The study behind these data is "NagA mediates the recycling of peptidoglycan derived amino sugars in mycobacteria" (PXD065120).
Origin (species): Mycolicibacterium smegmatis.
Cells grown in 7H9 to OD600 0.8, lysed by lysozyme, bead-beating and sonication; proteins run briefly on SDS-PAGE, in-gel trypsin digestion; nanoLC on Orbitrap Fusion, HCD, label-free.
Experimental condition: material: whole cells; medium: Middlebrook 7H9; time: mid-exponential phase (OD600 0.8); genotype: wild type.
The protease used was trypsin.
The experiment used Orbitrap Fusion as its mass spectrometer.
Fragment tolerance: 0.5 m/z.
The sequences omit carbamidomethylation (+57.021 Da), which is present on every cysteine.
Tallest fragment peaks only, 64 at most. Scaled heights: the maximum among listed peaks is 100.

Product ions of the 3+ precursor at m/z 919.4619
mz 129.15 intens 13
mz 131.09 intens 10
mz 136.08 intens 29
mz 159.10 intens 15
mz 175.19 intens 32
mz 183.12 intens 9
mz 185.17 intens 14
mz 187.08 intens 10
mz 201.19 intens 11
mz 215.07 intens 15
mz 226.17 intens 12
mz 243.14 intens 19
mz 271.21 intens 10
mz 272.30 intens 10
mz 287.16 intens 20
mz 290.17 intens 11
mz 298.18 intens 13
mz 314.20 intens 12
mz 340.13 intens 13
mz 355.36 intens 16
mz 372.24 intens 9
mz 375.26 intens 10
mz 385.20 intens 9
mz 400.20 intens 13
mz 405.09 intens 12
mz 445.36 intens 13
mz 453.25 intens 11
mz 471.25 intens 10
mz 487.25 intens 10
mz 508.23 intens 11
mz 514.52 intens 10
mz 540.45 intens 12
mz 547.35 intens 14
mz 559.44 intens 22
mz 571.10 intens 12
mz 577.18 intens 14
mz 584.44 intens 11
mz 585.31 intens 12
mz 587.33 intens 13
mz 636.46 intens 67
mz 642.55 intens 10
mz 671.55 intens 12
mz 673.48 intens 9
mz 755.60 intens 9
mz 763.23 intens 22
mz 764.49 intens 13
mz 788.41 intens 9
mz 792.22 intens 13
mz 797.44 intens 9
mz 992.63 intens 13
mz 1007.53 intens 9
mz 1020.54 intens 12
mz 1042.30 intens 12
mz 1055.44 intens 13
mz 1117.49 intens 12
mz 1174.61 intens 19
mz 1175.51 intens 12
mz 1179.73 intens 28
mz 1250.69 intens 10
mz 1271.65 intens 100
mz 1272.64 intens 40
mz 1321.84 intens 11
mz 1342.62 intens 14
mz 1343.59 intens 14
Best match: SAQLASMVATLVLEAPGPQEWTWDR
Confidence: 99%
Other possibilities: -
Molecular formula: C123H190N32O38S; Calculated monoisotopic mass: 2755.3640 Da; Bonds covered: 13 of 24; Protein match: Adenosine kinase (MSMEG_4270, A0R059); Precursor neutral mass: 2755.364 Da
Peak assignments:
- a2, 131.09
- y1, 175.19
- b3, 287.16
- y2, 290.17
- a4, 372.24
- b4, 400.20
- b5-H2O, 453.25
- b5, 471.25
- y8^2, 559.44
- y4, 577.18
- y10^2, 636.46
- y5, 763.23
- b8, 788.41
- b16^2, 792.22
- y7, 1020.54
- y8, 1117.49
- y9, 1174.61
- y9 iso1, 1175.51
- y10, 1271.65
- y10 iso1, 1272.64
- y11, 1342.62
- y11 iso1, 1343.59